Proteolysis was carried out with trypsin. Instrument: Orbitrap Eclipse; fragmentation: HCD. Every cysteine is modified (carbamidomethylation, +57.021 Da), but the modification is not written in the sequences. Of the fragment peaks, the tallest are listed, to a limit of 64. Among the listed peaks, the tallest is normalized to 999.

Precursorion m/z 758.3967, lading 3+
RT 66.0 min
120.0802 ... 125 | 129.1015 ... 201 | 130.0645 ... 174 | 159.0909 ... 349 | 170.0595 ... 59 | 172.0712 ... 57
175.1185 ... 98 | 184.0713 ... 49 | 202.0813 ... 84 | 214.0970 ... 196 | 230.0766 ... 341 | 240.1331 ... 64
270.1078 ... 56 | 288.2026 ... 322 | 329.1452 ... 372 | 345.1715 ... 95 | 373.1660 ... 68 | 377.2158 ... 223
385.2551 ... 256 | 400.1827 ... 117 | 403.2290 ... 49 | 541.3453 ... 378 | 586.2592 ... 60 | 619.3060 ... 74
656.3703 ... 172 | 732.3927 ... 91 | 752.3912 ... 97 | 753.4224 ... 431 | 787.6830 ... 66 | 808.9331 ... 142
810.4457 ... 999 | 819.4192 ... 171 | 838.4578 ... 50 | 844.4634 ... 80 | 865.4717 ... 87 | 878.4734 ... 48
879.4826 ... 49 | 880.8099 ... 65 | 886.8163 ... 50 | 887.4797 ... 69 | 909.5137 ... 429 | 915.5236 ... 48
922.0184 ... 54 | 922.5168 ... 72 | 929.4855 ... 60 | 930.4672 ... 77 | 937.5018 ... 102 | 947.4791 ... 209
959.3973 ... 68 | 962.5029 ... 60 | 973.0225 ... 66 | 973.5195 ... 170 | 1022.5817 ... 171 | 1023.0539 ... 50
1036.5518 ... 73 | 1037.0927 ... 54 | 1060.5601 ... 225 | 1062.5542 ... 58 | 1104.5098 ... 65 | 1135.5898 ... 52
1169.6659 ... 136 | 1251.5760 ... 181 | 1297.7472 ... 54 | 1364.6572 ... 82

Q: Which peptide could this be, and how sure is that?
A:
  NDVAWNFEKFLVGPDGVPLR	0.99

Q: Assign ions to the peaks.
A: 120.0802 imm F | 159.0909 imm W | 175.1185 y1 | 202.0813 a2 | 230.0766 b2 | 270.1078 internal GPD | 288.2026 y2 | 329.1452 b3 | 377.2158 y7++ | 385.2551 y3 | 400.1827 b4 | 541.3453 y5 | 586.2592 b5 | 656.3703 y6 | 752.3912 p-H2O+++ | 753.4224 y7 | 810.4457 y8 | 844.4634 y15++ | 909.5137 y9 | 937.5018 y16++ | 973.0225 y17++ | 1104.5098 b9 | 1169.6659 y11 | 1251.5760 b10 | 1364.6572 b11

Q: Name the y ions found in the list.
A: y1, y2, y3, y5, y6, y7, y8, y9, y11, y15, y16 and y17.

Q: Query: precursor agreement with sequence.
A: Against the calculated m/z of 758.3953, the error is +1.9 ppm.